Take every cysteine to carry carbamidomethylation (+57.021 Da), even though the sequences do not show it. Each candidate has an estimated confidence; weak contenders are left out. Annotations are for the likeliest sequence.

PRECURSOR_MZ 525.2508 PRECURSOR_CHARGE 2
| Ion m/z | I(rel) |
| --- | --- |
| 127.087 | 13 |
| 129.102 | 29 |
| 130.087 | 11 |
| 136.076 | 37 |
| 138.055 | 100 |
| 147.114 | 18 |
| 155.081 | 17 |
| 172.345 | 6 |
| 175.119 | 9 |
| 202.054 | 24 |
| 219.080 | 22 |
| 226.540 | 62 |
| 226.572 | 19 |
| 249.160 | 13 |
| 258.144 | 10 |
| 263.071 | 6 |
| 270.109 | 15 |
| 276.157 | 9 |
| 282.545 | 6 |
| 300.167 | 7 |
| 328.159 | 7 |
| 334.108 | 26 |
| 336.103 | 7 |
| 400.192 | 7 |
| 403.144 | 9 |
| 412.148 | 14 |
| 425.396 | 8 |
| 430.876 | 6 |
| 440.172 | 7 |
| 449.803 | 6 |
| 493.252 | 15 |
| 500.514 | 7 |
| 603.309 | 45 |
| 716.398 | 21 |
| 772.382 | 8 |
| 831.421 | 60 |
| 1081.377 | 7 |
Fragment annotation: y1 = 147.114, y2 = 276.157, y6 = 603.309, y7 = 716.398, y8 = 831.421, b2 = 219.080, b3 = 334.108, y1-18 = 129.102, y1-17 = 130.087, y2-18 = 258.144, b2-64 = 155.081, b3-64 = 270.109, prec-64(2+) = 493.252
Peptide: AM[Oxidation]DLGGNVEK - 99%
Elemental formula: C42H72N12O17S | Precursor error: +1.1 ppm | Backbone bonds with an ion: 5 of 9 | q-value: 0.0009 | Protein: NAD-binding protein (FOMPIDRAFT_160588, S8FYR4) | Observed mass: 1048.487 Da

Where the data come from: Source species: Fomitopsis pinicola. Proteins were cut into peptides with trypsin. Mass spectrometer: Orbitrap Exploris 480.